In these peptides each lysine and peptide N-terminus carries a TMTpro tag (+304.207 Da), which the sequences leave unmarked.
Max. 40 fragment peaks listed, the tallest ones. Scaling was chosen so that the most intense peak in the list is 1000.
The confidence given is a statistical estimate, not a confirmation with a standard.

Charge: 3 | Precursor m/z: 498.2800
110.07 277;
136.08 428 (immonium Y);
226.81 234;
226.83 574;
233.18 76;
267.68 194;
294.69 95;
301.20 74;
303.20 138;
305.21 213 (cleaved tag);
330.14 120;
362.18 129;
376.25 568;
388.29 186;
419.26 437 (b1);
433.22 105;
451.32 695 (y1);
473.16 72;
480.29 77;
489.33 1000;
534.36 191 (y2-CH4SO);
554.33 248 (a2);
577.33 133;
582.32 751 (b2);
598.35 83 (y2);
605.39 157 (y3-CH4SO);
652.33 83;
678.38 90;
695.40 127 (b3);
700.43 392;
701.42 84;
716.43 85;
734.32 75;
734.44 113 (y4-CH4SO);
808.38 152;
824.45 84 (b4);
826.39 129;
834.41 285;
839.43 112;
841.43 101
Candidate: NYIEAM[Oxidation]K
Certainty: near certain
Precursor mass error: -4.7 ppm | Matched intensity: 38% | Backbone bonds with an ion: 6 of 6 | Organism: Bdellovibrio bacteriovorus | Neutral mass: 1491.818 Da | Residues whose order the peaks leave open: none

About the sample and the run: The analysed material came from Bdellovibrio bacteriovorus HD100. Sample details: strain: HD100 and K-12 MG1655; material: cell pellet; genotype: wild type; medium: Ca/HEPES buffer. Digest: trypsin. The instrument in this experiment was Orbitrap Fusion Lumos.